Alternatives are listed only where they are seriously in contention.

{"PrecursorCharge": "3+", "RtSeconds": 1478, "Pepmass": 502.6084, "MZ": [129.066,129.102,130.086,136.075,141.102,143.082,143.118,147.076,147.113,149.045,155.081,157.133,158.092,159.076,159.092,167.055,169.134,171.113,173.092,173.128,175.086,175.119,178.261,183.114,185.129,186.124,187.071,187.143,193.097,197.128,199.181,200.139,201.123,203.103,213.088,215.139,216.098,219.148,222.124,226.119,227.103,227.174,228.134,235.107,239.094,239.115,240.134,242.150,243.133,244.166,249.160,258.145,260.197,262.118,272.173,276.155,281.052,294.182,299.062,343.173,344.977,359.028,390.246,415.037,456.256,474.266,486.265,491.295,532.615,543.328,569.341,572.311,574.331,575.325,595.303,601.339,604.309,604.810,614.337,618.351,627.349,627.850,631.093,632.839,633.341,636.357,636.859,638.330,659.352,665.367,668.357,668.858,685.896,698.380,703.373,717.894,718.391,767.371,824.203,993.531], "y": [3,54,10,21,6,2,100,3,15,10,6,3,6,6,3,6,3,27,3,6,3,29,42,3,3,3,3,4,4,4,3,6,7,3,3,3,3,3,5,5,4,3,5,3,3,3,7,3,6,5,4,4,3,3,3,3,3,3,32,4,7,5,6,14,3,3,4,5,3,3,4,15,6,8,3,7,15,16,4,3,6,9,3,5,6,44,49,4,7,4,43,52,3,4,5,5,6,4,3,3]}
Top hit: AVADRLLEM[Oxidation]TSRK (0.99)
PTMs: oxidation on M9
Formula: C62H112N20O21S
Calculated mass: 1504.8032 Da
Mass error: +0.1 ppm
Explained intensity: 52%
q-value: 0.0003
Source protein: Ribosomal RNA processing protein 1 homolog B (RRP1B, Q14684)
Organism: Homo sapiens
Stretches of unproven order: S11-R12
Fragment annotation: 129.102: y1-H2O+, 130.086: y1-NH3+, 143.118: a2+, 147.113: y1+, 171.113: b2+, 242.150: b3+, 343.173: internal ADR, 390.246: y3+, 456.256: internal ADRL, 474.266: y4-NH3+, 491.295: y4+, 543.328: y9-CH4SO++, 574.331: y5-CH4SO+, 575.325: y9++, 632.839: y10++, 633.341: y10++ isotope, 636.357: y11-CH4SO++, 636.859: y11-CH4SO++ isotope, 638.330: y5+, 659.352: y11-H2O++, 668.357: y11++, 668.858: y11++ isotope, 685.896: y12-CH4SO++, 703.373: y6-CH4SO+, 717.894: y12++, 718.391: y12++ isotope, 767.371: y6+, 993.531: y8+

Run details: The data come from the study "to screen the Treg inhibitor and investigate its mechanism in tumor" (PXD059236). In terms of species, the sample is from Homo sapiens. The study repurposes the cardiac glycoside Lanatoside C (Lac) as an inhibitor of the FOXP3/RUNX1 complex in regulatory T cells. Lac causes proteasomal degradation of RUNX1. To find the E3 ligase responsible, HEK293T cells expressing tagged RUNX1 were treated with MG132 and Lac, and RUNX1 immunoprecipitates (with IgG control) were analysed by IP-MS in three biological replicates. Sample conditions: strain: HEK293T expressing RUNX1-Clu-Myc; genotype: overexpression of RUNX1-Clu-Myc; treatment: MG132 then Lanatoside C; dose: MG132 5 µM; time: MG132 1 h, then Lanatoside C 6 h. Digestion protease: trypsin. Instrument = Orbitrap Fusion Lumos; fragmentation = HCD.